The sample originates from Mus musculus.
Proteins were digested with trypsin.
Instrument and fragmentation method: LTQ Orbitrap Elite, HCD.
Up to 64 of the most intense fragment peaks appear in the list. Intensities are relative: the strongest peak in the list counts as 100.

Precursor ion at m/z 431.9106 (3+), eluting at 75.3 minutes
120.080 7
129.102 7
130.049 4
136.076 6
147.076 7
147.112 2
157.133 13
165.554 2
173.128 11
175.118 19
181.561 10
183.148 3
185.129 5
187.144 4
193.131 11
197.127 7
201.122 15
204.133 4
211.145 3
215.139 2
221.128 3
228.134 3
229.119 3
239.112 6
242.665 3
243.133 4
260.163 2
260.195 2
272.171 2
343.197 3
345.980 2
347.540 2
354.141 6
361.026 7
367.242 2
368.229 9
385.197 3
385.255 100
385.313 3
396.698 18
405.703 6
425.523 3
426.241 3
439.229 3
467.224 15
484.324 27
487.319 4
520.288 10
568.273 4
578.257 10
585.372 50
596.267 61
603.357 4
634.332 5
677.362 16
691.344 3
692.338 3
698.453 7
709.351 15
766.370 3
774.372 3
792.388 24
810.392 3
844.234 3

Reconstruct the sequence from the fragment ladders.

Taking the precursor at m/z 431.9106 with its charge of 3+, we get a neutral mass of 1292.710 Da.

y ladder as read from the C-terminus, with water plus a proton (19.018) as the base:
y1 175.118: +156.100 = R
y3 385.255: +210.137 = possibly L/I + P (order not shown)
y4 484.324: +99.069 = V
y5 585.372: +101.048 = T
y6 698.453: +113.081 = L/I
Beyond the last y ion, up to the whole peptide (MH+): 595.26 = a gap, not read here

b ladder from the N-terminus, baseline proton = 1.007:
b2 239.112: +238.105 = possibly H + T (order not shown)
b3 354.141: +115.029 = D
b4 467.224: +113.083 = L/I
b5 596.267: +129.043 = E
b6 709.351: +113.084 = L/I
b7 810.392: +101.041 = T

Sequence with mass gaps: [238.105 Da]DLELTV[210.137 Da]R. I and L are not distinguished.

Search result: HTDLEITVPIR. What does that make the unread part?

The gap of 238.105 is HT, calculated 238.107.
The gap of 210.137 is PI, calculated 210.137.
Whole peptide: calculated 1292.709 Da, measured 1292.710.

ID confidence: 0.99
Peak identities:
385.26	y(3)
596.27	b(5)
585.37	y(5)
484.32	y(4)
792.39	b(7)-H2O
175.12	y(1)
396.70	b(7)-H2O(2+)
709.35	b(6)
467.22	b(4)
201.12	int. TV
173.13	int. TV-CO
193.13	y(3)(2+)
578.26	b(5)-H2O
368.23	y(3)-NH3
698.45	y(6)
197.13	int. VP
354.14	b(3)
405.70	b(7)(2+)
239.11	b(2)
568.27	a(5)
187.14	int. IT-CO
243.13	int. LE
439.23	a(4)
691.34	b(6)-H2O
242.67	y(4)(2+)
229.12	int. DL
211.15	int. PI
183.15	int. PI-CO
810.39	b(7)
215.14	int. IT
367.24	y(3)-H2O